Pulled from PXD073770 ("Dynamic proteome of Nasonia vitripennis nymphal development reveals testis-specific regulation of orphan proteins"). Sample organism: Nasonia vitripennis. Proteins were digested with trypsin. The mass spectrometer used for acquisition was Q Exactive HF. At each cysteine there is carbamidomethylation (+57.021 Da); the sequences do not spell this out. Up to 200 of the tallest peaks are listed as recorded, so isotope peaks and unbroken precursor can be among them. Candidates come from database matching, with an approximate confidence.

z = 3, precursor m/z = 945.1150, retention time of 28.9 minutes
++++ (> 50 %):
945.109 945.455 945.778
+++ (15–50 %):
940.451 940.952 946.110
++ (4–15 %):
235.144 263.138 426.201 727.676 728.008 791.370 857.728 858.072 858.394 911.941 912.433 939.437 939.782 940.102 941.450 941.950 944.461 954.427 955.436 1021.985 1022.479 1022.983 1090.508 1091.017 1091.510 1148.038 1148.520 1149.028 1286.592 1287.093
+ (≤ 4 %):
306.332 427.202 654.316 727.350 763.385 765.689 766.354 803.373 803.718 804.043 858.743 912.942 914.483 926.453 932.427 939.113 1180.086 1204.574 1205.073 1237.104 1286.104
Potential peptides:
* YVYIDHYGPCHEQTRPAVSKPCR - 90%
Chemical formula: C124H185N37O36S2 | Bond coverage: 8 of 22 | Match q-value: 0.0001 | Measured neutral mass: 2832.323 Da | Order not shown by the fragments: Y1-V2, P9-R15, P16-R23
Interpreted peaks: 235.144 a2, 263.138 b2, 426.201 b3, 427.202 b3 13C, 654.316 b5, 791.370 b6, 911.941 y15 2+, 914.483 y8, 939.113 parent-H2O 3+, 939.437 parent-NH3 3+, 940.451 y16 2+, 940.952 y16 2+ 13C, 941.450 y16 2+ 13C2, 941.950 y16 2+ 13C3, 945.109 parent 3+, 954.427 b7, 955.436 b7 13C, 1021.985 y17 2+, 1022.479 y17 2+ 13C, 1022.983 y17 2+ 13C2, 1090.508 y18 2+, 1091.017 y18 2+ 13C, 1091.510 y18 2+ 13C2, 1148.038 y19 2+, 1204.574 y20 2+, 1205.073 y20 2+ 13C, 1286.104 y21 2+